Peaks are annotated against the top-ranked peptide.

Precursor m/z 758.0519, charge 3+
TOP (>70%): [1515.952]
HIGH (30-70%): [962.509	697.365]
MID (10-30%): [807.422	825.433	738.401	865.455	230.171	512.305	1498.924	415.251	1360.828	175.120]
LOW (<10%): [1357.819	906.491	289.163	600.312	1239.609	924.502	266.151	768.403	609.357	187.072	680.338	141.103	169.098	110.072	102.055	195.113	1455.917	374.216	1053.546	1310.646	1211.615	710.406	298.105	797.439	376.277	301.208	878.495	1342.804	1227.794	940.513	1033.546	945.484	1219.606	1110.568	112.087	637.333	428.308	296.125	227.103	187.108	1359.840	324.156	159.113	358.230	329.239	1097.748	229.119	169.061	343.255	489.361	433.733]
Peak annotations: 962.509 [y_9], 697.365 [y_6], 807.422 [b_7-H2O], 825.433 [b_7], 738.401 [b_6], 865.455 [y_8], 230.171 [whole tag], 512.305 [b_4], 415.251 [b_3], 175.120 [y_1], 906.491 [b_8-H2O], 600.312 [y_5], 1239.609 [b_11], 924.502 [b_8], 266.151 [APP internal], 768.403 [y_7], 609.357 [b_5], 187.072 [EG internal], 680.338 [y_6-NH3], 141.103 [AP-CO internal], 169.098 [AP internal], 102.055 [E immonium], 195.113 [PP internal], 374.216 [y_3], 1053.546 [b_9], 1310.646 [b_12], 1211.615 [a_11], 710.406 [a_6], 797.439 [a_7], 301.208 [b_1], 1033.546 [y_10], 945.484 [y_9-NH3], 1219.606 [y_12], 1110.568 [b_10], 112.087 [R-NH3 immonium], 227.103 [PE internal], 187.108 [SV internal], 324.156 [PPE internal], 159.113 [SV-CO internal], 358.230 [b_2], 229.119 [VE internal], 169.061 [EG-H2O internal]
Ranked matches:
1. (+229.16)-AGGPPESVEGEAPPAPPEAQR	high
PTMs: a TMT 6/10/11-plex tag on the N-terminus
Theoretical neutral mass: 2271.1334 Da
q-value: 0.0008
Protein match: Zinc finger and SCAN domain-containing protein 18 (ZSCAN18, Q8TBC5)
Species: Homo sapiens
Observed mass: 2271.134 Da

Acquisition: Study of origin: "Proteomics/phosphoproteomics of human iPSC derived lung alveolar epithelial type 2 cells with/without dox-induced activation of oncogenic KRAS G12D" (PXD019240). Sample origin: Homo sapiens. Enzyme used for proteolysis: trypsin. Which instrument? Q Exactive HF-X. The peak lists were processed by MaxQuant, which moves fragments of known charge to their 1+ m/z.